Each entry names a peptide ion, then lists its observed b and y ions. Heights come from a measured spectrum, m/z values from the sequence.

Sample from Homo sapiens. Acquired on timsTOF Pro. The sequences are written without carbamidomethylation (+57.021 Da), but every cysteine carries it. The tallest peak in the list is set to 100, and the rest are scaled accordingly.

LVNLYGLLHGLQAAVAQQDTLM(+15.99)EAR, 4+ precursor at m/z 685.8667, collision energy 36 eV
#1 327.203 = 79.8 b3+
#2 375.199 = 81.9 y3+
#3 661.385 = 89.4 b12++
#4 736.366 = 100.0 y6+
#5 979.451 = 44.7 y8+

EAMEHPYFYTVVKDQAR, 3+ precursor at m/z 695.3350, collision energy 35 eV
#1 309.172 = 86.1 y5++
#2 374.215 = 51.3 y3+
#3 489.242 = 57.0 y4+
#4 540.296 = 65.8 y9++
#5 598.229 = 43.0 b5+
#6 613.830 = 24.7 y10++
#7 617.337 = 67.1 y5+
#8 635.266 = 77.2 b10++
#9 695.362 = 87.4 y11++
#10 716.405 = 100.0 y6+
#11 743.888 = 58.8 y12++
#12 812.418 = 75.3 y13++
#13 815.473 = 27.9 y7+
#14 858.345 = 51.3 b7+
#15 876.939 = 91.7 y14++
#16 916.521 = 82.9 y8+
#17 919.925 = 46.8 b15++
#18 942.459 = 53.2 y15++
#19 977.978 = 48.1 y16++
#20 1005.413 = 50.6 b8+
#21 1079.584 = 48.7 y9+
#22 1168.477 = 59.5 b9+
#23 1269.525 = 41.1 b10+

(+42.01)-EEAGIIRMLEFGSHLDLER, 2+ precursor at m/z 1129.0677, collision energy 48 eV
#1 372.140 = 15.6 b3+
#2 429.162 = 100.0 b4+
#3 532.273 = 0.6 y4+
#4 542.246 = 71.9 b5+
#5 655.330 = 1.9 b6+
#6 869.448 = 4.5 y7+
#7 1073.537 = 5.3 y9+
#8 1202.580 = 1.8 y10+
#9 1315.664 = 3.1 y11+

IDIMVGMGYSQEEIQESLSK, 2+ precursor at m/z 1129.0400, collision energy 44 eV
#1 342.202 = 60.4 b3+
#2 347.229 = 100.0 y3+
#3 434.261 = 99.0 y4+
#4 473.243 = 64.4 b4+
#5 563.304 = 69.3 y5+
#6 572.311 = 44.6 b5+
#7 629.333 = 90.1 b6+
#8 691.362 = 85.2 y6+
#9 760.373 = 76.2 b7+
#10 804.446 = 91.1 y7+
#11 817.395 = 77.2 b8+
#12 980.458 = 54.4 b9+
#13 1062.531 = 52.5 y9+
#14 1190.590 = 27.7 y10+
#15 1497.707 = 51.5 y13+

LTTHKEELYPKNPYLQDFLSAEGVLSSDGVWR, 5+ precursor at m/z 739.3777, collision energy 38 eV
#1 361.198 = 22.8 y2+
#2 420.217 = 57.4 b7++
#3 476.759 = 100.0 b8++
#4 517.288 = 37.0 y4+
#5 538.280 = 21.0 y10++
#6 632.315 = 40.7 y5+
#7 670.864 = 67.3 b11++
#8 681.836 = 62.9 y13++
#9 710.383 = 34.0 b6+
#10 719.347 = 34.0 y6+
#11 727.886 = 64.2 b12++
#12 806.379 = 65.4 y7+
#13 839.426 = 62.4 b7+
#14 914.486 = 40.1 b15++
#15 919.463 = 41.4 y8+
#16 952.510 = 58.0 b8+
#17 978.515 = 66.7 b16++
#18 1036.028 = 59.9 b17++
#19 1075.553 = 47.5 y10+
#20 1109.563 = 21.0 b18++
#21 1115.573 = 24.1 b9+
#22 1166.105 = 47.5 b19++
#23 1209.621 = 29.6 b20++

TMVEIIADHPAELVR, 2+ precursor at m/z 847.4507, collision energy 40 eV
#1 332.164 = 49.3 b3+
#2 387.271 = 52.6 y3+
#3 461.206 = 51.7 b4+
#4 574.291 = 45.5 b5+
#5 684.404 = 34.7 y6+
#6 687.375 = 36.2 b6+
#7 758.412 = 34.7 b7+
#8 821.463 = 48.8 y7+
#9 936.490 = 100.0 y8+
#10 1007.527 = 44.6 y9+
#11 1010.498 = 19.3 b9+
#12 1120.611 = 30.5 y10+
#13 1233.695 = 15.5 y11+
#14 1461.806 = 4.2 y13+

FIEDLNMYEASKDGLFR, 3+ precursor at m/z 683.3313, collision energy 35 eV
#1 261.160 = 63.1 b2+
#2 322.187 = 79.9 y2+
#3 492.293 = 76.5 y4+
#4 505.229 = 54.3 b4+
#5 593.299 = 47.0 y10++
#6 607.320 = 87.3 y5+
#7 658.819 = 21.5 y11++
#8 715.840 = 63.8 y12++
#9 735.415 = 62.4 y6+
#10 772.382 = 82.6 y13++
#11 822.447 = 62.4 y7+
#12 829.896 = 72.5 y14++
#13 893.484 = 74.5 y8+
#14 894.417 = 60.4 y15++
#15 937.438 = 69.8 b16++
#16 950.959 = 59.7 y16++
#17 1022.527 = 96.6 y9+
#18 1155.503 = 36.2 b9+
#19 1185.590 = 100.0 y10+

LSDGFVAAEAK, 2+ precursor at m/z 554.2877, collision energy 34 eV
#1 347.193 = 71.1 y3+
#2 418.230 = 62.8 y4+
#3 489.267 = 85.9 y5+
#4 588.335 = 85.1 y6+
#5 735.404 = 85.9 y7+
#6 792.425 = 85.9 y8+
#7 907.452 = 100.0 y9+
#8 994.484 = 55.4 y10+

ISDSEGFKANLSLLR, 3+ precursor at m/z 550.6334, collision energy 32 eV
#1 401.287 = 27.8 y3+
#2 457.793 = 17.3 y8++
#3 488.319 = 76.7 y4+
#4 531.327 = 100.0 y9++
#5 559.838 = 55.6 y10++
#6 715.446 = 40.6 y6+
#7 725.388 = 58.6 y13++
#8 768.904 = 59.4 y14++
#9 786.483 = 67.7 y7+
#10 914.578 = 43.6 y8+
#11 1061.647 = 45.1 y9+

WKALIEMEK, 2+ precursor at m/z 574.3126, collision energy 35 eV
#1 276.155 = 61.5 y2+
#2 315.182 = 35.3 b2+
#3 407.196 = 26.7 y3+
#4 499.303 = 4.8 b4+
#5 536.238 = 100.0 y4+
#6 612.387 = 31.5 b5+
#7 649.323 = 31.0 y5+
#8 762.407 = 35.3 y6+
#9 833.444 = 50.8 y7+
#10 961.539 = 36.9 y8+

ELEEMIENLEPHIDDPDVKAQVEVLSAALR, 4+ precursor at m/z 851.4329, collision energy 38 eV
#1 359.240 = 25.7 y3+
#2 372.177 = 48.5 b3+
#3 430.277 = 67.0 y4+
#4 501.219 = 27.7 b4+
#5 517.309 = 26.7 y5+
#6 578.838 = 39.3 y11++
#7 630.393 = 100.0 y6+
#8 632.260 = 44.7 b5+
#9 692.420 = 54.3 y13++
#10 729.462 = 19.4 y7+
#11 745.344 = 43.7 b6+
#12 798.459 = 48.5 y15++
#13 858.504 = 19.9 y8+
#14 913.486 = 48.5 y17++
#15 957.573 = 37.4 y9+
#16 988.429 = 31.5 b8+
#17 1085.631 = 25.2 y10+
#18 1087.084 = 44.7 y20++
#19 1101.513 = 4.4 b9+
#20 1151.605 = 45.1 y21++
#21 1156.668 = 27.7 y11+
#22 1208.148 = 47.1 y22++
#23 1265.169 = 27.2 y23++
#24 1284.763 = 22.8 y12+

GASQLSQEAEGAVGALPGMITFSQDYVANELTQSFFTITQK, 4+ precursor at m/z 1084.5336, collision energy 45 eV
#1 376.219 = 56.9 y3+
#2 457.241 = 91.2 b5+
#3 489.303 = 47.1 y4+
#4 544.273 = 54.9 b6+
#5 778.901 = 100.0 y13++
#6 801.374 = 33.3 b8+
#7 884.488 = 50.0 y7+
#8 1001.453 = 17.6 b10+
#9 1099.578 = 52.0 y9+
#10 1129.512 = 19.6 b12+
#11 1356.665 = 26.5 y23++
#12 1433.702 = 72.6 y25++